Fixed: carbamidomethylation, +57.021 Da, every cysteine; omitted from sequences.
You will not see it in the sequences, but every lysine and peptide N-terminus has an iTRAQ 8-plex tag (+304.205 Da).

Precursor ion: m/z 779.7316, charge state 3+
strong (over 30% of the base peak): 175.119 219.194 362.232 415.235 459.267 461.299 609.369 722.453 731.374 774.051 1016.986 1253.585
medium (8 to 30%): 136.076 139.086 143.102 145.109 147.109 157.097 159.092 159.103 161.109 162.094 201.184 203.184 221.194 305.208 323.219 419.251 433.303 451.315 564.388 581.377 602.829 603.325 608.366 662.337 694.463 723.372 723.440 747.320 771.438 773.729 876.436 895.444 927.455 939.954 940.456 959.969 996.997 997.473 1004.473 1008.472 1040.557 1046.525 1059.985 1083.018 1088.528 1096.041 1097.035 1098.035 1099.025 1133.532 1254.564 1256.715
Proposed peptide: NENVDQEFLDRVDNVAR (prob. 99%)
Mods: only the fixed ones
Elemental formula: C91[13C]7H157N30[15N]O35
Calculated monoisotopic mass: 2336.1664 Da
Precursor mass error: +2.8 ppm
Bonds covered: 10 of 16
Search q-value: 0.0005
Protein match: arginine--tRNA ligase (PHATRDRAFT_36013, B7G052)
Protein positions: 397-413
Taxon: Phaeodactylum tricornutum
Neutral mass: 2336.173 Da
Order not shown by the fragments: V4-D5, Q6-E7, F8-D10, R11-D13
Assignments: y(1) = 175.119, y(4) = 459.267, y(7)(2+) = 415.235, y(10)(2+) = 602.829, y(12)(2+) = 731.374, y(15)(2+) = 895.444, y(16)(2+) = 959.969, b(1) = 419.251, b(3) = 662.337, b(5) = 876.436, b(7) = 1133.532, b(13)(2+) = 939.954, b(14)(2+) = 996.997, b(15)(2+) = 1046.525, y(8)-NH3 = 927.455, y(9)-NH3 = 1040.557, precursor-H2O(3+) = 773.729, precursor-NH3(3+) = 774.051, y(10)(2+) iso1 = 603.325, b(13)(2+) iso1 = 940.456

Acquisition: The sample was taken from Phaeodactylum tricornutum. The sample: material: cells. Peptides were generated by digestion with trypsin. The experiment used LTQ Orbitrap Velos as its mass spectrometer.